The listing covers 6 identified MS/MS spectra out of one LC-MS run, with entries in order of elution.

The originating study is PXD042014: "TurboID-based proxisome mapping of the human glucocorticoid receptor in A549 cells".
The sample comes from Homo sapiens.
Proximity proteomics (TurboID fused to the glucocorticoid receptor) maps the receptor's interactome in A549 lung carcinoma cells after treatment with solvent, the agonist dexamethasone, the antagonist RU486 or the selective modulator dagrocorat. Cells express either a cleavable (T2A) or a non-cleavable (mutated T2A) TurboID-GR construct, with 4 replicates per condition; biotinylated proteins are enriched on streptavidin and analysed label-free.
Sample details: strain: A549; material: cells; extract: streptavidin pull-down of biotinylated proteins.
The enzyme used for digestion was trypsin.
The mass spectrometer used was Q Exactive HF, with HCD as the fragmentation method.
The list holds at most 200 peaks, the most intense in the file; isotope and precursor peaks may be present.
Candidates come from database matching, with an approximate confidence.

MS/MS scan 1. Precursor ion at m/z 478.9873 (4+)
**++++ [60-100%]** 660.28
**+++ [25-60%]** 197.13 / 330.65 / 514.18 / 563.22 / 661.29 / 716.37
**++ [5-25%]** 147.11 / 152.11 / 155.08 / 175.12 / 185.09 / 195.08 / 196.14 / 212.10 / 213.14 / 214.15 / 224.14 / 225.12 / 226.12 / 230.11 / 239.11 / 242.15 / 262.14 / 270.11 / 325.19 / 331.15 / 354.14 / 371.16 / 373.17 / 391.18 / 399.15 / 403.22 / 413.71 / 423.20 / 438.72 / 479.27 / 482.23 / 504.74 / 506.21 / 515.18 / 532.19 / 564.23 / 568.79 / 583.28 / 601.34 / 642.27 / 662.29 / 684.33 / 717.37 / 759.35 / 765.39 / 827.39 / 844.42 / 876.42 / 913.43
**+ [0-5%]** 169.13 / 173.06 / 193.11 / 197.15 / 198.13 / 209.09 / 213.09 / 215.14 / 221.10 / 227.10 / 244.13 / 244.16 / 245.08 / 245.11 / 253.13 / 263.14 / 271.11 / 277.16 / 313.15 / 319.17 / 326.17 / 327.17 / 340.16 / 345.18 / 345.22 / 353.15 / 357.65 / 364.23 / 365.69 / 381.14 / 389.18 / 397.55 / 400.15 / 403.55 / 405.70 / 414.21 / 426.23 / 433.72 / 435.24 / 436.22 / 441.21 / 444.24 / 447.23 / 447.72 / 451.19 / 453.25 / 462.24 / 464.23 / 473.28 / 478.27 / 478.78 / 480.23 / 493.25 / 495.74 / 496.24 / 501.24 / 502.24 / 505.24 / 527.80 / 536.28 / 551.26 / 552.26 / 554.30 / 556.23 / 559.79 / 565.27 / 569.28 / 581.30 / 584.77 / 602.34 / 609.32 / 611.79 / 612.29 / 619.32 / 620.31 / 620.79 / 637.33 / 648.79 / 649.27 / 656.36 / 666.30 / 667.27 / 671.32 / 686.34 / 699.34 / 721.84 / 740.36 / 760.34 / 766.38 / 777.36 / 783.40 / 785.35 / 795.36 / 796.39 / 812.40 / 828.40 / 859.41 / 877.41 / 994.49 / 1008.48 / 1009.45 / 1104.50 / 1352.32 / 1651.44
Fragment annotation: 660.28 y6, 197.13 int VP, 330.65 y6 2+, 514.18 int PGDED, 661.29 y6 13C, 262.14 y2, 270.11 int PGD, 147.11 y1, 373.17 y3-H2O, 331.15 y6 2+ 13C, 399.15 int PGDE, 391.18 y3, 224.14 b2-H2O, 225.12 b2-NH3, 214.15 a2, 230.11 int TQ, 642.27 y6-H2O, 239.11 int TH, 504.74 b9-H2O 2+, 325.19 b3-H2O, 506.21 y4, 354.14 int HTD, 242.15 b2, 759.35 y7, 515.18 int PGDED 13C, 568.79 b10-H2O 2+, 662.29 y6 13C2, 827.39 y15-H2O 2+, 482.23 int HTDK, 155.08 int PG, 212.10 int TQ-H2O, 340.16 int TTH, 244.13 y2-H2O, 245.08 int DE, 554.30 b5-H2O, 611.79 y11-H2O 2+, 173.06 int GD, 777.36 y14-NH3 2+, 169.13 int VP-CO, 447.72 b8-NH3 2+, 271.11 int PGD 13C, 447.23 b8-H2O 2+, 569.28 b10-NH3 2+, 327.17 int TDK-H2O, 612.29 y11-H2O 2+ 13C, 505.24 b9-H2O 2+ 13C, 326.17 b3-NH3, 1008.48 b9-H2O, 671.32 y12 2+, 345.18 int TDK, 441.21 int TTHT, 721.84 y13 2+, 620.79 y11 2+, 400.15 int PGDE 13C, 1009.45 b9-NH3, 198.13 int VP 13C, 263.14 y2 13C, 215.14 int LT, 245.11 y2-NH3, 221.10 int TH-H2O
Top hit: QLTQTTHTDKVPGDEDK
Chance of being right: 0.98
Molecular formula: C79H129N23O32; Calculated mass: 1911.9174 Da

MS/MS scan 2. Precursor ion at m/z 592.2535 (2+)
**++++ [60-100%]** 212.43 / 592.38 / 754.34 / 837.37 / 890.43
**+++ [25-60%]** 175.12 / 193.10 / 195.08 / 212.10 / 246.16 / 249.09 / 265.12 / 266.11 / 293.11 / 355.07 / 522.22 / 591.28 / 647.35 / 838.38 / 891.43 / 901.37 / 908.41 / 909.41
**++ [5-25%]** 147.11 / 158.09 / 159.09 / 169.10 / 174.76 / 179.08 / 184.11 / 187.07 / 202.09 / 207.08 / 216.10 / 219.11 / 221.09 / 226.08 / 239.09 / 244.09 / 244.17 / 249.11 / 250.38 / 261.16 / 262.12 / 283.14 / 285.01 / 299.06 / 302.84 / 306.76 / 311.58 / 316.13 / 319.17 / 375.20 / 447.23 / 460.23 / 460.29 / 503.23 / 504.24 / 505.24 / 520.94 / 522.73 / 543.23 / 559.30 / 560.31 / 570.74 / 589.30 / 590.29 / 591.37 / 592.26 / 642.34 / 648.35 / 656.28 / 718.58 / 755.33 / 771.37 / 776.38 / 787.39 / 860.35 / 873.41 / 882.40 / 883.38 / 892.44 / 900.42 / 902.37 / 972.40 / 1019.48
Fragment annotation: 837.37 y7-CH4SO, 754.34 y6, 908.41 y8-CH4SO, 175.12 y1, 838.38 y7-CH4SO 13C, 246.16 y2, 212.10 b2, 901.37 y7, 266.11 b3-NH3, 195.08 b2-NH3, 909.41 y8-CH4SO 13C, 902.37 y7 13C, 158.09 y1-NH3, 972.40 y8, 184.11 a2, 504.24 y4, 592.26 precursor 2+, 375.20 y3, 283.14 b3, 316.13 int PAM[Oxidation], 505.24 y4 13C
Top hit: NPAM[Oxidation]YSEEAR
Chance of being right: 0.90
Molecular formula: C48H74N14O19S; Calculated mass: 1182.4975 Da

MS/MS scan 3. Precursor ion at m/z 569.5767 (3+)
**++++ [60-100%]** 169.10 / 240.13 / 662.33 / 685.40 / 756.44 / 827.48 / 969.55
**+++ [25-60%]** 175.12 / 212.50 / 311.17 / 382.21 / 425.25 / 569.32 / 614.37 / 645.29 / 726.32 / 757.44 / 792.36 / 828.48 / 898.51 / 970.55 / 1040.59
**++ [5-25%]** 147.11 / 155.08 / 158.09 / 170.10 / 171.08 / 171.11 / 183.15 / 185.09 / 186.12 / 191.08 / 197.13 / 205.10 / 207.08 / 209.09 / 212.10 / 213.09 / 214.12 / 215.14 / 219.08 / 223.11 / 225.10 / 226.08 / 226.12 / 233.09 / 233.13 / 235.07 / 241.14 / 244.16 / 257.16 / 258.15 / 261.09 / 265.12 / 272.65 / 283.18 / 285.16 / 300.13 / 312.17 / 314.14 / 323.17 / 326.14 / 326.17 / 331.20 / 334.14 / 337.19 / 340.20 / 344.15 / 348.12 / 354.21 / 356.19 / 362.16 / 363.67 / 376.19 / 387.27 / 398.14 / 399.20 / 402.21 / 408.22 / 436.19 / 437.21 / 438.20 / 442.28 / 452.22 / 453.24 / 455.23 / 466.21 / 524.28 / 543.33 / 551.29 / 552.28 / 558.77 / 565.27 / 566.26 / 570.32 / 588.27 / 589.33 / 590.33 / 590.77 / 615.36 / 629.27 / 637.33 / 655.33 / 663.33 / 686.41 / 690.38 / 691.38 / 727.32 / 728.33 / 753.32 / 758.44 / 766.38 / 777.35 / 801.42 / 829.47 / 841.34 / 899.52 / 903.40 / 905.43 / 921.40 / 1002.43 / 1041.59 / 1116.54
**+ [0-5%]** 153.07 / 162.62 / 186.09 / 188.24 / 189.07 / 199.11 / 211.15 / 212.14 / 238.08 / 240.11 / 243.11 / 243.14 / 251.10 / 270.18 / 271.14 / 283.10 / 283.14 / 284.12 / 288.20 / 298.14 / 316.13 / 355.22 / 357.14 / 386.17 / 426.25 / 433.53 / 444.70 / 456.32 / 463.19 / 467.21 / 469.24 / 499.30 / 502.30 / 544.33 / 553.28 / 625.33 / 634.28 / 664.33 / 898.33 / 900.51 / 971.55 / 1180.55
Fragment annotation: 662.33 y6-CH4SO, 726.32 y6, 175.12 y1, 402.21 y4-CH4SO, 663.33 y6-CH4SO 13C, 466.21 y4, 235.07 b2, 777.35 y7-CH4SO, 565.27 y5-CH4SO, 727.32 y6 13C, 207.08 a2, 398.14 b3, 558.77 y10-CH4SO 2+, 363.67 y6 2+, 629.27 y5, 841.34 y7, 590.77 y10 2+, 334.14 b3-CH4SO, 205.10 y3 2+, 1116.54 y10-CH4SO, 171.08 b2-CH4SO, 728.33 y6 13C2, 158.09 y1-NH3, 664.33 y6-CH4SO 13C2, 467.21 y4 13C, 153.07 y2-NH3 2+
Top hit: M[Oxidation]SYEPNKDPYGSM[Oxidation]R
Chance of being right: 0.90
Molecular formula: C71H107N19O26S2; Calculated mass: 1705.7076 Da
Likely also present: HSHPLDSNQTSDVLR (3+), giving 225.10 b2, 288.20 y2, 362.16 b3, 387.27 y3, 502.30 y4, 589.33 y5, 690.38 y6

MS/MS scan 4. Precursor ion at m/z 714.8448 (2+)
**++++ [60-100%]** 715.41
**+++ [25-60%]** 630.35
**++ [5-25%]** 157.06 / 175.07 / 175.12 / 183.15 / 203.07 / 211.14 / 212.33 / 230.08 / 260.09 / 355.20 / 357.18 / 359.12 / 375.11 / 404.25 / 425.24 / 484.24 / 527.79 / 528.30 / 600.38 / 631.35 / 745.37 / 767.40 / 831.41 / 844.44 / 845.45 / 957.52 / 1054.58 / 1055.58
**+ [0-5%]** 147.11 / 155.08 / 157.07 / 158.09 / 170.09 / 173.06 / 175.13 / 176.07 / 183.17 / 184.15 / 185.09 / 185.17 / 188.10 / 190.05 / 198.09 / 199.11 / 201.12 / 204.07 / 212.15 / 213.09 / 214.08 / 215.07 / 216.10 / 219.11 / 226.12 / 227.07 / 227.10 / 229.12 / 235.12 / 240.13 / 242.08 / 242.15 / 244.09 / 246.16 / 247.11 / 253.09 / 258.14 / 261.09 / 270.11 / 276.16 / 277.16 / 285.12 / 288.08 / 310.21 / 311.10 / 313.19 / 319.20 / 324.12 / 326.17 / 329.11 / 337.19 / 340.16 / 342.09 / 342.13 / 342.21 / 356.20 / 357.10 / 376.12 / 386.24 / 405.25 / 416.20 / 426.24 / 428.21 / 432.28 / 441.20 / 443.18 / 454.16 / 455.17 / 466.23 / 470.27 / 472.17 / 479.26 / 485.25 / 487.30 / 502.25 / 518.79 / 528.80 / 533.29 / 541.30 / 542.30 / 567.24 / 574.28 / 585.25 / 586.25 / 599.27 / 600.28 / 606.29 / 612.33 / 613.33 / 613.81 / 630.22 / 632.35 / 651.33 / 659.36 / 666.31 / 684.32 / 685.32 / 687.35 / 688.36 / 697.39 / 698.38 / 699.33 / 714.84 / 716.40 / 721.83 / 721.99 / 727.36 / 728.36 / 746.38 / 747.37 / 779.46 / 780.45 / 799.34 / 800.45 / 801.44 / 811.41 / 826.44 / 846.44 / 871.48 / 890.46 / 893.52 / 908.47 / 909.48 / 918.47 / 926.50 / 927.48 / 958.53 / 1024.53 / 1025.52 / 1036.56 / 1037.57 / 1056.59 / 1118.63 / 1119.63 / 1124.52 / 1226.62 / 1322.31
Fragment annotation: 630.35 y5, 183.15 int PI-CO, 844.44 y7, 203.07 b2, 1054.58 y9, 631.35 y5 13C, 211.14 int PI, 1055.58 y9 13C, 745.37 y6, 375.11 b4, 527.79 y9 2+, 260.09 b3, 425.24 int DPIV, 845.45 y7 13C, 175.07 a2, 355.20 int PEK, 484.24 int PEKE, 404.25 y3, 957.52 y8, 528.30 y9 2+ 13C, 227.10 int PE, 746.38 y6 13C, 958.53 y8 13C, 288.08 int DGD, 258.14 y2-H2O, 1056.59 y9 13C2, 357.10 b4-H2O, 585.25 b6, 147.11 y1, 632.35 y5 13C2, 310.21 int PIV, 276.16 y2, 612.33 y5-H2O, 342.13 int DPE, 184.15 int PI-CO 13C, 472.17 b5, 242.08 b3-H2O, 270.11 int GDP, 485.25 int PEKE 13C, 185.09 int DP-CO, 528.80 y9 2+ 13C2, 173.06 int DG, 426.24 int DPIV 13C, 204.07 b2 13C, 212.15 int PI 13C, 199.11 int PE-CO, 356.20 int PEK 13C, 213.09 int DP, 533.29 y4, 684.32 b7, 846.44 y7 13C2, 613.33 y5-H2O 13C, 651.33 int PIVDPE, 454.16 b5-H2O, 586.25 b6 13C, 405.25 y3 13C, 1226.62 y11, 714.84 precursor 2+, 727.36 y6-H2O, 261.09 b3 13C, 567.24 b6-H2O, 799.34 b8, 826.44 y7-H2O, 386.24 y3-H2O, 1036.56 y9-H2O, 685.32 b7 13C, 666.31 b7-H2O, 326.17 int DPI, 518.79 y9-H2O 2+, 176.07 a2 13C, 479.26 y8 2+, 337.19 int PEK-H2O, 277.16 y2 13C, 441.20 int VDPE
Top hit: SDGDPIVDPEKEK
Chance of being right: 0.99
Molecular formula: C60H97N15O25; Calculated mass: 1427.6780 Da

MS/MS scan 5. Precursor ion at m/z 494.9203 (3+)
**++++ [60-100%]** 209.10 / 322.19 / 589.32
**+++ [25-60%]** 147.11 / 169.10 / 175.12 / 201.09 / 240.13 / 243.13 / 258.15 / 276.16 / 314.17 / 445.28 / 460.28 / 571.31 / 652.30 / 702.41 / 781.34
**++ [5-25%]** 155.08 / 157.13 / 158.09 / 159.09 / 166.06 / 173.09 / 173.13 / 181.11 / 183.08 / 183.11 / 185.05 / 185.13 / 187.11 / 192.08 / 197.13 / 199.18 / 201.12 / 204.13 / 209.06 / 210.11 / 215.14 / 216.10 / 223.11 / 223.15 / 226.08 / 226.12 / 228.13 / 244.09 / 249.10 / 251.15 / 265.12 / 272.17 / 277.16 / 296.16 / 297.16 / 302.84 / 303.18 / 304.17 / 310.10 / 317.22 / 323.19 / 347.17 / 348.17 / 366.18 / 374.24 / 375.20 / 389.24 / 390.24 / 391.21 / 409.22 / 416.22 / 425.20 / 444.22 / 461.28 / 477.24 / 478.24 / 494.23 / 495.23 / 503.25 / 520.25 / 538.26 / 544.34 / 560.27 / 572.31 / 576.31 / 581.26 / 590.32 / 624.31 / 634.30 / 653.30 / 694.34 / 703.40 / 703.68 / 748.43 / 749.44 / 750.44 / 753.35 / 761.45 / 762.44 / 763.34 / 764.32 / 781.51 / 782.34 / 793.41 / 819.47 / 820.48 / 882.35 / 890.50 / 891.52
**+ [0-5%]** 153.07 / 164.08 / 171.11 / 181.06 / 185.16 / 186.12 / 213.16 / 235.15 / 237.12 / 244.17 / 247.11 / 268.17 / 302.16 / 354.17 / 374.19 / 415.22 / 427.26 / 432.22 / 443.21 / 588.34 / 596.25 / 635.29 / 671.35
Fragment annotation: 209.10 b2, 589.32 y5, 322.19 b3, 147.11 y1, 258.15 y2-H2O, 460.28 y4, 781.34 b7, 276.16 y2, 571.31 y5-H2O, 314.17 int LEA, 702.41 y6, 243.13 int EL, 652.30 b6, 201.09 int EA, 409.22 b4, 215.14 int EL-CO, 389.24 y3, 157.13 int AL-CO, 538.26 b5, 185.13 int AL, 764.32 b7-NH3, 520.25 b5-H2O, 590.32 y5 13C, 201.12 int LS, 653.30 b6 13C, 226.08 int EN-H2O, 703.40 y6 13C, 782.34 b7 13C, 304.17 b3-H2O, 572.31 y5-H2O 13C, 244.09 int EN, 323.19 b3 13C, 296.16 int LEA-H2O, 251.15 int HL, 173.09 int EA-CO, 183.08 int EA-H2O, 461.28 y4 13C, 181.11 a2, 223.15 int HL-CO, 391.21 b4-H2O, 624.31 a6, 183.11 int LS-H2O, 634.30 b6-H2O, 210.11 b2 13C, 416.22 y7 2+, 173.13 int LS-CO, 390.24 y3 13C, 763.34 b7-H2O, 277.16 y2 13C, 216.10 int EN-CO, 635.29 b6-NH3, 427.26 int LEAL
Top hit: AHLSENELEALEK
Chance of being right: 0.99
Molecular formula: C63H103N17O24; Calculated mass: 1481.7362 Da

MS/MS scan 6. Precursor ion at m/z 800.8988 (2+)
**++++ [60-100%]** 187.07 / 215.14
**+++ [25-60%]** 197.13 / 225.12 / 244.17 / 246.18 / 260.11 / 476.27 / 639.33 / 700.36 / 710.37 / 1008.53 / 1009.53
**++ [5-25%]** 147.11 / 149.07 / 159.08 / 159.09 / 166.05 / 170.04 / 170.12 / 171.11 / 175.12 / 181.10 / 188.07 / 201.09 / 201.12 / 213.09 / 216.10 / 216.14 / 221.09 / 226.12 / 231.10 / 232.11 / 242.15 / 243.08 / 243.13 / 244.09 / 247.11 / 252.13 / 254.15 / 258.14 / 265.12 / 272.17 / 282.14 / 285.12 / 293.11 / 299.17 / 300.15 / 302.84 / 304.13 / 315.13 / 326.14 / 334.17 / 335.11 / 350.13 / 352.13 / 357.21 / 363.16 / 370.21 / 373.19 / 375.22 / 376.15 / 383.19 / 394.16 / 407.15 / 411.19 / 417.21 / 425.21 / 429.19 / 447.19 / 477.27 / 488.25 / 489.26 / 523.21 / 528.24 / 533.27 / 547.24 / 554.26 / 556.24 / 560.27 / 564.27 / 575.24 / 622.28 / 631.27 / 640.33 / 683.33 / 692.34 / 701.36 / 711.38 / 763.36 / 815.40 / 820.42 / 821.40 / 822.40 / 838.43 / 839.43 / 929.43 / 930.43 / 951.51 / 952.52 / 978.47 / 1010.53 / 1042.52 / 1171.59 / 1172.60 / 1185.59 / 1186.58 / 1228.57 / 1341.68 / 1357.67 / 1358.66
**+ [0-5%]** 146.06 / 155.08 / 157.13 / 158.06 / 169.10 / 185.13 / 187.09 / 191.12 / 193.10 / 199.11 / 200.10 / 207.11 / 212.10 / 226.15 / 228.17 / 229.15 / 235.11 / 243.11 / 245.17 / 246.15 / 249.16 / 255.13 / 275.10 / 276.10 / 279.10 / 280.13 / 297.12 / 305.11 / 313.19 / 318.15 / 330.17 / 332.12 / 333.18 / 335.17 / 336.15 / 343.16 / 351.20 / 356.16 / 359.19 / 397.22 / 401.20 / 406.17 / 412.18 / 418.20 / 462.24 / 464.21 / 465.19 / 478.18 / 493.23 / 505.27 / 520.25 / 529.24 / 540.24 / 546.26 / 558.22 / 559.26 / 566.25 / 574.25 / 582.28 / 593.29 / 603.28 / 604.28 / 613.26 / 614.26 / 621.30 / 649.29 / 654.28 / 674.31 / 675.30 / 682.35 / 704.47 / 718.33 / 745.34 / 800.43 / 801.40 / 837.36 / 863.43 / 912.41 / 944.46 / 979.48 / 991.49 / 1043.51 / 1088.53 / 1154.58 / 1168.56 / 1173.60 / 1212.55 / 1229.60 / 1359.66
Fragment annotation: 260.11 b2, 700.36 y6, 147.11 y1, 373.19 b3, 357.21 y3-H2O, 929.43 y8, 1042.52 y9, 243.08 b2-NH3, 375.22 y3, 1228.57 y10, 159.09 imm. W, 815.40 y7, 683.33 y6-NH3, 232.11 a2, 489.26 y4, 258.14 y2-H2O, 1341.68 y11, 930.43 y8 13C, 559.26 b4, 682.35 y6-H2O, 356.16 b3-NH3, 912.41 y8-NH3
Top hit: MQLWLNDPNNVEK
Chance of being right: 0.90
Molecular formula: C70H109N19O22S; Calculated mass: 1599.7715 Da
Likely also present: ELGEYGLQAYTEVK (2+), giving 243.13 b2, 246.18 y2, 300.15 b3, 476.27 y4, 639.33 y5, 710.37 y6, 838.43 y7, 951.51 y8, 1008.53 y9, 1171.59 y10, 1357.67 y12